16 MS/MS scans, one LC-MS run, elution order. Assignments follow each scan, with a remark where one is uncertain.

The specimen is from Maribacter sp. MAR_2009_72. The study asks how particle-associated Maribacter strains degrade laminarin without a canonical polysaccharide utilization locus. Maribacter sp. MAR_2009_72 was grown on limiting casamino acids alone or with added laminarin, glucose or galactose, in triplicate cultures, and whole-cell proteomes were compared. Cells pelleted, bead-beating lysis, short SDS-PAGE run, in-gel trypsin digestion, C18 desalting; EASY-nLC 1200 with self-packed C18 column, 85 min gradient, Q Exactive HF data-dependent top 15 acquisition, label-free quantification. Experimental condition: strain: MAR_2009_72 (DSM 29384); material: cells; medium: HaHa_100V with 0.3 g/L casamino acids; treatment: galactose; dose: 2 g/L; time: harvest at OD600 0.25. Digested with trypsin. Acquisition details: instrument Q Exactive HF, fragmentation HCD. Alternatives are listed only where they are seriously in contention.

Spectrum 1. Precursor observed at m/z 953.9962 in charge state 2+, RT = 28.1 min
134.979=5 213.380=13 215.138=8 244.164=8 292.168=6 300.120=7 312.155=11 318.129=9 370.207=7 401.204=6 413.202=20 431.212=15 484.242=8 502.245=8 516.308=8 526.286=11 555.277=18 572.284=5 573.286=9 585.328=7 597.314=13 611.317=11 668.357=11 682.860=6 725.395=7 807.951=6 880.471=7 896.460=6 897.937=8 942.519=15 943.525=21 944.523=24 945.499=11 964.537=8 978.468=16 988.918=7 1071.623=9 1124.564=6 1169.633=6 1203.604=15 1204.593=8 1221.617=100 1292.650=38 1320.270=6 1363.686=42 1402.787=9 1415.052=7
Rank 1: LTDTIAAPNADVKEHSPK 90%
Peak assignments: [(244.16, "y2"), (725.40, "y6"), (1124.56, "y10"), (1221.62, "y11"), (611.32, "y11^2+"), (1292.65, "y12"), (1363.69, "y13"), (215.14, "b2"), (431.21, "b4"), (1203.60, "y11-H2O"), (1204.59, "y11-NH3"), (312.16, "b3-H2O"), (413.20, "b4-H2O"), (526.29, "b5-H2O"), (597.31, "b6-H2O"), (668.36, "b7-H2O"), (300.12, "internal TDT-H2O"), (318.13, "internal TDT"), (401.20, "internal DTIA")]

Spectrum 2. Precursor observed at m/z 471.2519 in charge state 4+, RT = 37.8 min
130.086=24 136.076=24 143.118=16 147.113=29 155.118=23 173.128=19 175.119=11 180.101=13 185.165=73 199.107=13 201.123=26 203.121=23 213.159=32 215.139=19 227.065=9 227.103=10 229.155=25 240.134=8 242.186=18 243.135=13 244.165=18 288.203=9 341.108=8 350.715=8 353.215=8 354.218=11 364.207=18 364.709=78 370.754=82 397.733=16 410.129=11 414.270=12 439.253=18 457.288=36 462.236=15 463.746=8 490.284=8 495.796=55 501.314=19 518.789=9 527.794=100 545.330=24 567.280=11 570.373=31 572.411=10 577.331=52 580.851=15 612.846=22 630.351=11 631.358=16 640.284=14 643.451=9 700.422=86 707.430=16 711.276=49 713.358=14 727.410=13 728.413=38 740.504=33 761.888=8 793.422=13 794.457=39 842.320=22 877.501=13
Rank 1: VLEDGGSAVLM[Oxidation]SHLGRPK 99%
Peak assignments: [(147.11, "y1"), (244.17, "y2"), (457.29, "y4"), (570.37, "y5"), (707.43, "y6"), (354.22, "y6^2+"), (794.46, "y7"), (397.73, "y7^2+"), (527.79, "y9^2+"), (577.33, "y10^2+"), (612.85, "y11^2+"), (213.16, "b2"), (713.36, "b14^2+"), (130.09, "y1-NH3"), (877.50, "y8-CH4SO"), (495.80, "y9-CH4SO^2+"), (518.79, "y9-H2O^2+"), (545.33, "y10-CH4SO^2+"), (580.85, "y11-CH4SO^2+"), (761.89, "y15-H2O^2+"), (640.28, "b7-H2O"), (185.17, "a2")]
Likely co-fragmented peptide: LVPEGIVGR [z=2] - y1 175.12, b4 439.25, y5 501.31, y6 630.35, y7 727.41

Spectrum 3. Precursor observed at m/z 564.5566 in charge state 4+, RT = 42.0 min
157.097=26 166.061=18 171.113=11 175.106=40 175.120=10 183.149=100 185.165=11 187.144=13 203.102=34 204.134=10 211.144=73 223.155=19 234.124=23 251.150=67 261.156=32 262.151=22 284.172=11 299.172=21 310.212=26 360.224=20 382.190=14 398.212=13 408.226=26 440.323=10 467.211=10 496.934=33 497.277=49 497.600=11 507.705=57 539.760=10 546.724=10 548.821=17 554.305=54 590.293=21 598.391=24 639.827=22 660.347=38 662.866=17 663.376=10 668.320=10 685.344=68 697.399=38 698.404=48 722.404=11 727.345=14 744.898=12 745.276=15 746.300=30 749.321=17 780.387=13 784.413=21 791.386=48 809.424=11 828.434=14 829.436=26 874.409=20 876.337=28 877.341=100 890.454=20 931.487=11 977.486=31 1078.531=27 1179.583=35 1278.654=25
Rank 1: KVVISAPSKDAPMFVMGVNHK 99%
Peak assignments: [(284.17, "y2"), (398.21, "y3"), (554.31, "y5"), (685.34, "y6"), (784.41, "y7"), (931.49, "y8"), (440.32, "b4"), (598.39, "b6"), (548.82, "b11^2+"), (662.87, "b13^2+"), (668.32, "y6-NH3"), (211.14, "b2-NH3"), (310.21, "b3-NH3")]

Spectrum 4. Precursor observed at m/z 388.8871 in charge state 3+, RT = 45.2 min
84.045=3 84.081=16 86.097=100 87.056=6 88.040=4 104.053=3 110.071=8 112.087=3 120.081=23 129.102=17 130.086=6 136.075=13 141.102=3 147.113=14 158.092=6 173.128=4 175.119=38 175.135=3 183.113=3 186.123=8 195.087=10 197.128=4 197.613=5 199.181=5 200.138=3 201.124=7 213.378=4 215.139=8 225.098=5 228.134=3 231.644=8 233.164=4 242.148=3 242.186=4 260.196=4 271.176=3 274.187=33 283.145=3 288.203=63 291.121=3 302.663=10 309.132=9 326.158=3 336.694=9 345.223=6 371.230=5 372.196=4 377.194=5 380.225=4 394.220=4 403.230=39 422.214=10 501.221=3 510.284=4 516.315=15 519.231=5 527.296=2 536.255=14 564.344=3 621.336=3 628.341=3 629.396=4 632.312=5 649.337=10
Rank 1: GHNINLLDLR 99%
Peak assignments: [(175.12, "y1"), (288.20, "y2"), (403.23, "y3"), (516.32, "y4"), (629.40, "y5"), (195.09, "b2"), (309.13, "b3"), (422.21, "b4"), (536.26, "b5"), (649.34, "b6"), (158.09, "y1-NH3"), (271.18, "y2-NH3"), (291.12, "b3-H2O"), (519.23, "b5-NH3"), (632.31, "b6-NH3"), (394.22, "a4"), (200.14, "internal NI-CO"), (228.13, "internal NI"), (86.10, "immonium L/I"), (87.06, "immonium N"), (88.04, "immonium D"), (110.07, "immonium H"), (112.09, "immonium R-NH3")]

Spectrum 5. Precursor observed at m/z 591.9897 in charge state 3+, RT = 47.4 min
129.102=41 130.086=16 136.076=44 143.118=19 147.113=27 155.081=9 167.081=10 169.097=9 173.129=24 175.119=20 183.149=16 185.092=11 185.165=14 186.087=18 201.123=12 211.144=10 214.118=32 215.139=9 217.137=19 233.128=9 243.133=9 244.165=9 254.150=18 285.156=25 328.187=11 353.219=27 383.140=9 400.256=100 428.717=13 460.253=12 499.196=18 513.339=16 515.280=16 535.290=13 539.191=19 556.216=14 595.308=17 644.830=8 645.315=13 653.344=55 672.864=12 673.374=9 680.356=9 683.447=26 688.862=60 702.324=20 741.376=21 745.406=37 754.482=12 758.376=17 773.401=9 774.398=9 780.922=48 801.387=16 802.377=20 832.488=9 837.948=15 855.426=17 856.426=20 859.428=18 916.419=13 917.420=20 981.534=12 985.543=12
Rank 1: VNAIAPGFFIGNQNRR 90%
Peak assignments: [(175.12, "y1"), (653.34, "y11^2+"), (688.86, "y12^2+"), (745.41, "y13^2+"), (780.92, "y14^2+"), (837.95, "y15^2+"), (214.12, "b2"), (285.16, "b3"), (644.83, "y11-NH3^2+"), (680.36, "y12-NH3^2+"), (353.22, "internal AIAP")]
Likely co-fragmented peptide: MIREDGVDPYTFAEK [z=3] - y1 147.11, y5 595.31, b6 702.32, y6 758.38, b7 801.39, y7 855.43, b8 916.42

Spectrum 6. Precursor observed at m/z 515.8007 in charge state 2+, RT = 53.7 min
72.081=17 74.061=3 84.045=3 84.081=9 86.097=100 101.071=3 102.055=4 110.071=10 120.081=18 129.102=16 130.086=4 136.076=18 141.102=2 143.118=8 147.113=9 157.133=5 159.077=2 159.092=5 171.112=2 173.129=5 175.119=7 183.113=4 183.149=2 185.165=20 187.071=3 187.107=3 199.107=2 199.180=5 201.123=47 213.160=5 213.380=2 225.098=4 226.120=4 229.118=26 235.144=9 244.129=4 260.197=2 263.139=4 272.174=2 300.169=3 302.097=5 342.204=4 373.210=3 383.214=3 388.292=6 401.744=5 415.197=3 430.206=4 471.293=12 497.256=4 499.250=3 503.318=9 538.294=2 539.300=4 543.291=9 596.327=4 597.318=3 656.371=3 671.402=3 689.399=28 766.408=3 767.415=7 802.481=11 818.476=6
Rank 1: DLIWDKIK 95%
Peak assignments: [(147.11, "y1"), (260.20, "y2"), (388.29, "y3"), (503.32, "y4"), (689.40, "y5"), (802.48, "y6"), (401.74, "y6^2+"), (229.12, "b2"), (342.20, "b3"), (129.10, "y1-H2O"), (130.09, "y1-NH3"), (201.12, "a2"), (244.13, "internal DK"), (272.17, "internal IW-CO"), (300.17, "internal IW"), (415.20, "internal IWD"), (430.21, "internal WDK"), (543.29, "internal IWDK"), (84.08, "immonium K-NH3"), (86.10, "immonium L/I"), (159.09, "immonium W")]

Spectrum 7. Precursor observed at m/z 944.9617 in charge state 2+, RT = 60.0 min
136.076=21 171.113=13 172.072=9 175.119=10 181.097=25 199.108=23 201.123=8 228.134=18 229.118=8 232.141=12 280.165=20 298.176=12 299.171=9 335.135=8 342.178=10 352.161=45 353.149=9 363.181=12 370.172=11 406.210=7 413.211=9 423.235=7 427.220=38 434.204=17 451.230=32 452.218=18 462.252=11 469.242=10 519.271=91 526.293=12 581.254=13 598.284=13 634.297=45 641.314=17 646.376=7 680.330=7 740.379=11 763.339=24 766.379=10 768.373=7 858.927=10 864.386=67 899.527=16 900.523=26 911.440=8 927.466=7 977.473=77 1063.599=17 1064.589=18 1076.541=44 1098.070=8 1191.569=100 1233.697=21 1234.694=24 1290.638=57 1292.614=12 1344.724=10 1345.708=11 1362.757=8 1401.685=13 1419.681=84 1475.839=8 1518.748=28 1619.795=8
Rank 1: GNPTVEVDVVTENGVM[Oxidation]GR 80%; or other 20%
Peak assignments: [(175.12, "y1"), (232.14, "y2"), (172.07, "b2"), (370.17, "b4"), (469.24, "b5"), (598.28, "b6"), (911.44, "b9"), (352.16, "b4-H2O"), (353.15, "b4-NH3"), (451.23, "b5-H2O"), (452.22, "b5-NH3"), (581.25, "b6-NH3"), (680.33, "b7-NH3"), (342.18, "a4")]

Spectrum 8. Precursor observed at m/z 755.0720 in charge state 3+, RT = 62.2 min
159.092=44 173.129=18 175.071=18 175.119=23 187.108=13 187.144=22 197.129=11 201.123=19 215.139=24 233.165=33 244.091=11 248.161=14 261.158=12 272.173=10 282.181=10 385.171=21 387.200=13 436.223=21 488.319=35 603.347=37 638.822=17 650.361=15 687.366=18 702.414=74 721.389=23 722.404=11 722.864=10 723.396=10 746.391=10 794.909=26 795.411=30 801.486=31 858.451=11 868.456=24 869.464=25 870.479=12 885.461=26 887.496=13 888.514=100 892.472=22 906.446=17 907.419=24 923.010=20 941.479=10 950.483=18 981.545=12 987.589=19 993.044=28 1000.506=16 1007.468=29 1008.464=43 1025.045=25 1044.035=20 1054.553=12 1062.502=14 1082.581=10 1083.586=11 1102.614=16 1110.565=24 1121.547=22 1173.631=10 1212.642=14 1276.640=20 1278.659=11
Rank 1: LTGM[Oxidation]AFRVPTADVSVVDLTVR 99%
Peak assignments: [(175.12, "y1"), (488.32, "y4"), (603.35, "y5"), (702.41, "y6"), (801.49, "y7"), (888.51, "y8"), (987.59, "y9"), (1102.61, "y10"), (887.50, "y16^2+"), (923.01, "y17^2+"), (1025.05, "y19^2+"), (215.14, "b2"), (892.47, "b8"), (1276.64, "b12"), (638.82, "b12^2+"), (993.04, "y19-CH4SO^2+"), (197.13, "b2-H2O"), (1212.64, "b12-CH4SO"), (722.86, "b14-H2O^2+"), (187.14, "a2"), (385.17, "internal PTAD")]

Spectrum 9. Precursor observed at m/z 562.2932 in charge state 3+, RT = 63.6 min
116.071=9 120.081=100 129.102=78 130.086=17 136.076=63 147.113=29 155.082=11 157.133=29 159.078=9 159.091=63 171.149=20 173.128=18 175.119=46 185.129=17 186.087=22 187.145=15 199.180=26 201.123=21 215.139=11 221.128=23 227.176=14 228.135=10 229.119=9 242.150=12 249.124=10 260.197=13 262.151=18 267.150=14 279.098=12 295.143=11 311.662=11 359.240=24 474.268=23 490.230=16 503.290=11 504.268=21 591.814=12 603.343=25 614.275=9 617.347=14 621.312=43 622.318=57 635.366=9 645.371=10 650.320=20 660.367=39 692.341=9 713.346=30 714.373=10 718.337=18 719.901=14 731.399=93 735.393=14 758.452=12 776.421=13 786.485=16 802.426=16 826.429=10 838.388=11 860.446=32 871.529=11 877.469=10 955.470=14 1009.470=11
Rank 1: MKFFIDTANLDEIK 90%
Peak assignments: [(147.11, "y1"), (260.20, "y2"), (504.27, "y4"), (617.35, "y5"), (731.40, "y6"), (802.43, "y7"), (713.35, "b12^2+"), (129.10, "y1-H2O"), (130.09, "y1-NH3"), (714.37, "y6-NH3"), (120.08, "immonium F")]

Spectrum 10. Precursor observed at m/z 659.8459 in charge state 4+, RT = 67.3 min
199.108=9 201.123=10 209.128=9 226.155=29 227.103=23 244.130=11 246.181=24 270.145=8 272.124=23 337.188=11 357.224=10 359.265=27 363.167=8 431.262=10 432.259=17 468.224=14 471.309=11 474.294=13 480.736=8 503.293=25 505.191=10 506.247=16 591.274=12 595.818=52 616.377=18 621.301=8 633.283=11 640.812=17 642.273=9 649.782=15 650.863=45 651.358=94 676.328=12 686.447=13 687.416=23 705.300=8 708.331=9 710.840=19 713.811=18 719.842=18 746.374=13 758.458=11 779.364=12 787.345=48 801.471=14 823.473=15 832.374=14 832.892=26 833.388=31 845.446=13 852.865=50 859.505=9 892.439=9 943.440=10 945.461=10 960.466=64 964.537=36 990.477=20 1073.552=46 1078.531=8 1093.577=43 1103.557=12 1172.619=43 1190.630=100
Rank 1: RADGNPNTHAFVASPEITAAIAISGR 90%
Peak assignments: [(432.26, "y4"), (503.29, "y5"), (616.38, "y6"), (687.42, "y7"), (758.46, "y8"), (859.51, "y9"), (363.17, "b7^2+"), (591.27, "b11^2+"), (640.81, "b12^2+"), (676.33, "b13^2+"), (719.84, "b14^2+"), (832.89, "b16^2+"), (710.84, "b14-H2O^2+"), (833.39, "b16^2+ iso1")]

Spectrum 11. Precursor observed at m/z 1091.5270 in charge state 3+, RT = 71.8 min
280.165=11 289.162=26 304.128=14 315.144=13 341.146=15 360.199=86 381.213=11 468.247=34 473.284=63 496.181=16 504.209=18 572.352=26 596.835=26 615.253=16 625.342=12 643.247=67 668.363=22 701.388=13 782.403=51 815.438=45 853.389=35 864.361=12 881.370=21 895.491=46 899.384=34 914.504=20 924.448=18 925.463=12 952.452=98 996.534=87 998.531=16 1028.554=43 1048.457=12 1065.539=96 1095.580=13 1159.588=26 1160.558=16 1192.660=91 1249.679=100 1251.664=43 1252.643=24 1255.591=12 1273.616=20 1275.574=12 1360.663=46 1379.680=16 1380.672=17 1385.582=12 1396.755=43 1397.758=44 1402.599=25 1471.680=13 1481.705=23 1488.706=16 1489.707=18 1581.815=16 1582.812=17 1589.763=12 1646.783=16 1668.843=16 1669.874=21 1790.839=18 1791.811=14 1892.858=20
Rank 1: HDDQFPLVIWQTGSGTQSNM[Oxidation]NVNEVVANR 90%
Peak assignments: [(289.16, "y2"), (360.20, "y3"), (496.18, "b4"), (643.25, "b5"), (853.39, "b7"), (952.45, "b8"), (1065.54, "b9"), (1379.68, "b11"), (996.53, "y9-H2O"), (1380.67, "y25-NH3^2+"), (615.25, "a5")]

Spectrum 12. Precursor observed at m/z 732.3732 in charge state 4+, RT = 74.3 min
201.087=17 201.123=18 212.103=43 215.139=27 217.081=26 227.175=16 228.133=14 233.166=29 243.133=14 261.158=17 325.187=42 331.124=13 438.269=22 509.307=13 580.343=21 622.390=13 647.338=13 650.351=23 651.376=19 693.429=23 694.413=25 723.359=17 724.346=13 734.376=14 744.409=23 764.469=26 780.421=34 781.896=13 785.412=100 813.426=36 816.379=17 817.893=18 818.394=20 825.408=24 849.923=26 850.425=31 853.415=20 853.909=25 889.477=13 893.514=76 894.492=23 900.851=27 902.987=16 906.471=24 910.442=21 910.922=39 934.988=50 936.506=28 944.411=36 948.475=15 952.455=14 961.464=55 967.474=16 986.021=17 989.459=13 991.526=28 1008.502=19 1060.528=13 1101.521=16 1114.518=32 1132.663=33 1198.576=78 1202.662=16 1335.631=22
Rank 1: IPNIIAAAEITNADAIHPGYGFLSENSK 90%
Peak assignments: [(1101.52, "y10"), (1198.58, "y11"), (1335.63, "y12"), (817.89, "y15^2+"), (853.42, "y16^2+"), (910.44, "y17^2+"), (325.19, "b3"), (438.27, "b4"), (622.39, "b6"), (693.43, "b7"), (764.47, "b8"), (893.51, "b9"), (952.46, "y18-NH3^2+"), (1008.50, "y19-H2O^2+"), (331.12, "internal SEN"), (509.31, "internal PNIIA"), (580.34, "internal PNIIAA"), (818.39, "y15^2+ iso1")]

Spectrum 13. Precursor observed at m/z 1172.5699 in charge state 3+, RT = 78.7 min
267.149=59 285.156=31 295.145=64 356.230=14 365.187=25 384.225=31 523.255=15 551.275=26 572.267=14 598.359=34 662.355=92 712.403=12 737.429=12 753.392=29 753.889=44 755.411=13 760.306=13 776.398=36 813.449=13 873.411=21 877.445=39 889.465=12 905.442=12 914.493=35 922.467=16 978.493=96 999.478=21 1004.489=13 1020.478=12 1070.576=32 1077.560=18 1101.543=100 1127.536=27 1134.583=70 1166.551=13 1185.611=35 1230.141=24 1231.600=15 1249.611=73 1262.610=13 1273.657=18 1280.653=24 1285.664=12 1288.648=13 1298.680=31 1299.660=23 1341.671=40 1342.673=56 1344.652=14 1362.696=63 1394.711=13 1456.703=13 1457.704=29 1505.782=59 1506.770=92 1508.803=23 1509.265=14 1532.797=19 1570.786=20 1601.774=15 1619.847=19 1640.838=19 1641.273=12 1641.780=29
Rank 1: FFIDTANLDEIKEAQDM[Oxidation]GVLDGVTTNPSLM[Oxidation]AK 90%
Peak assignments: [(365.19, "y3"), (662.36, "y6"), (776.40, "y7"), (877.45, "y8"), (978.49, "y9"), (1077.56, "y10"), (1134.58, "y11"), (1249.61, "y12"), (1362.70, "y13"), (295.15, "b2"), (523.26, "b4"), (922.47, "b8"), (598.36, "y6-CH4SO"), (712.40, "y7-CH4SO"), (813.45, "y8-CH4SO"), (914.49, "y9-CH4SO"), (1185.61, "y12-CH4SO"), (1231.60, "y12-H2O"), (905.44, "b8-NH3"), (1641.27, "b30-NH3^2+"), (267.15, "a2"), (1641.78, "b30-NH3^2+ iso1")]

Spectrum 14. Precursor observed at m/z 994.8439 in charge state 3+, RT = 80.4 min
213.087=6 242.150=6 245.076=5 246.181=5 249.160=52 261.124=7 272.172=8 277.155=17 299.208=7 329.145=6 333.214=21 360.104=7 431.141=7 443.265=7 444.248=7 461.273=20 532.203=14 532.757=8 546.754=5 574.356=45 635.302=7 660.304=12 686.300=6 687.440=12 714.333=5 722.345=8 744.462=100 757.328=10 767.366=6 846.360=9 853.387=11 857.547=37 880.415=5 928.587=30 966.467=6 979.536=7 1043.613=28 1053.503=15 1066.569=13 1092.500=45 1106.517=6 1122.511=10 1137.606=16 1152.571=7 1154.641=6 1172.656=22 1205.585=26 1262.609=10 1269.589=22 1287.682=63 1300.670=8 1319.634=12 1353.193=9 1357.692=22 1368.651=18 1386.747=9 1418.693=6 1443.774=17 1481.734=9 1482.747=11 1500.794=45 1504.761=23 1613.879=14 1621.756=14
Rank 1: YLPDGFDKDAFVLGGVDEDAIGILQSVK isolated at M+1 90%
Peak assignments: [(246.18, "y2"), (333.21, "y3"), (461.27, "y4"), (574.36, "y5"), (687.44, "y6"), (744.46, "y7"), (857.55, "y8"), (928.59, "y9"), (1043.61, "y10"), (1172.66, "y11"), (1287.68, "y12"), (1386.75, "y13"), (1443.77, "y14"), (1500.79, "y15"), (1613.88, "y16"), (1353.19, "y26^2+"), (277.16, "b2"), (1122.51, "b10"), (1269.59, "b11"), (1368.65, "b12"), (1481.73, "b13"), (443.27, "y4-H2O"), (444.25, "y4-NH3"), (1154.64, "y11-H2O"), (249.16, "a2"), (213.09, "internal PD"), (242.15, "internal LQ"), (245.08, "internal DE"), (329.15, "internal GGVD"), (360.10, "internal DED"), (431.14, "internal DEDA"), (532.20, "internal PDGFD"), (660.30, "internal PDGFDK"), (1482.75, "b13 iso1")]

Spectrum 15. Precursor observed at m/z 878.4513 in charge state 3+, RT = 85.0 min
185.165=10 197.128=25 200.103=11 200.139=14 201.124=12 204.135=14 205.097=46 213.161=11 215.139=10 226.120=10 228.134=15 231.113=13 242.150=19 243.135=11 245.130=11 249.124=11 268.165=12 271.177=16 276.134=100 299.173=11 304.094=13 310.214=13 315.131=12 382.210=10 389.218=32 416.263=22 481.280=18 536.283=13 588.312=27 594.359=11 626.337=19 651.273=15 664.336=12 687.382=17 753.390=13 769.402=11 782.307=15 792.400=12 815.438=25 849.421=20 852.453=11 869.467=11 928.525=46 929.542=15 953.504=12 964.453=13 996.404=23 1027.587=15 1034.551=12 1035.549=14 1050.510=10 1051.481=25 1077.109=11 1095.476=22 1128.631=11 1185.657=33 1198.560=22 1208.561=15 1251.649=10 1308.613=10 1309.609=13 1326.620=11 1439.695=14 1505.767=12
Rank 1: QLSGFDATATLDEVGTVLQVGDGIAR 90%
Peak assignments: [(416.26, "y4"), (588.31, "y6"), (687.38, "y7"), (815.44, "y8"), (928.53, "y9"), (1027.59, "y10"), (1128.63, "y11"), (1185.66, "y12"), (242.15, "b2")]

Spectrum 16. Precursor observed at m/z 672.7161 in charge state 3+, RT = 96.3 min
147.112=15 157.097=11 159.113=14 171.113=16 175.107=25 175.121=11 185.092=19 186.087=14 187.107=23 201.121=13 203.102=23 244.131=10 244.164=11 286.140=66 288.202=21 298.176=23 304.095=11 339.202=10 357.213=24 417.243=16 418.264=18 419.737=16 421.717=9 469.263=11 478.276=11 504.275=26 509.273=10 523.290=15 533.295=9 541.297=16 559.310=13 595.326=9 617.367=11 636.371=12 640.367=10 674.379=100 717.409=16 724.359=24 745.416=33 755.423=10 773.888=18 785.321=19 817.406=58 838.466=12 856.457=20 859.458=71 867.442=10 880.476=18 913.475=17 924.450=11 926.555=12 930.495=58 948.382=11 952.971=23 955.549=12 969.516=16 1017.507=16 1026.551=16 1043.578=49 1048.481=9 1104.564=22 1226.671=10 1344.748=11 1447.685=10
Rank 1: TTLTAAITTVLANAGLSELR 99%
Peak assignments: [(175.12, "y1"), (288.20, "y2"), (417.24, "y3"), (504.28, "y4"), (617.37, "y5"), (674.38, "y6"), (745.42, "y7"), (859.46, "y8"), (930.50, "y9"), (1043.58, "y10"), (1344.75, "y13"), (203.10, "b2"), (559.31, "b6"), (244.13, "y4-NH3^2+"), (421.72, "y8-NH3^2+"), (913.48, "y9-NH3"), (1026.55, "y10-NH3"), (1226.67, "y12-NH3"), (185.09, "b2-H2O"), (298.18, "b3-H2O"), (541.30, "b6-H2O"), (755.42, "b8-H2O"), (955.55, "b10-H2O"), (175.11, "a2"), (186.09, "internal AN"), (201.12, "internal TV"), (357.21, "internal LTAA")]
Likely co-fragmented peptide: LGDVSVDDLSHYAIDGTIK [z=3] - y1 147.11, b2 171.11, b3 286.14, y4 418.26, y7 717.41, y8 880.48, y10 1104.56